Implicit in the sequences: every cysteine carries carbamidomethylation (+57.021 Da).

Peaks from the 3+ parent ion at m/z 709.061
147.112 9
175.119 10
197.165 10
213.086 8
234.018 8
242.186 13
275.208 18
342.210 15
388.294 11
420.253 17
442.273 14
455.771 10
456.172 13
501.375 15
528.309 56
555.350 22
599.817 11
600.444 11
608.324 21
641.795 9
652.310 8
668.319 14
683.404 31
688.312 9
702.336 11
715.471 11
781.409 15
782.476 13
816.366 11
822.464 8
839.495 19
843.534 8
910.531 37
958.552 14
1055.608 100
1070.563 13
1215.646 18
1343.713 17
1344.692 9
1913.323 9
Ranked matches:
#1 KIEALQVGACPDQDVLLKK (very high, 99%)
Modified residues: only the fixed ones
Backbone bonds with an ion: 16 of 18
Protein match: Sacsin (SACS, Q9NZJ4)
Precursor neutral mass: 2124.161 Da
Interpreted peaks:
  147.112 y1
  213.086 int(PD)
  242.186 b2
  275.208 y2
  342.210 b6^2
  388.294 y3
  420.253 b8^2
  442.273 b4
  455.771 b9^2
  456.172 int(PDQD)
  501.375 y4
  528.309 y9^2
  555.350 b5
  599.817 y10-17^2
  600.444 y5
  608.324 y10^2
  668.319 int(PDQDVL)
  683.404 b6
  715.471 y6
  782.476 b7
  822.464 b8-17
  839.495 b8
  843.534 y7
  910.531 b9
  958.552 y8
  1055.608 y9
  1070.563 b10
  1215.646 y10
  1343.713 y12

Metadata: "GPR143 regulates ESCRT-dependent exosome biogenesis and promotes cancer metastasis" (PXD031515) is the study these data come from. Sampled organism(s): Homo sapiens. The instrument was Q Exactive.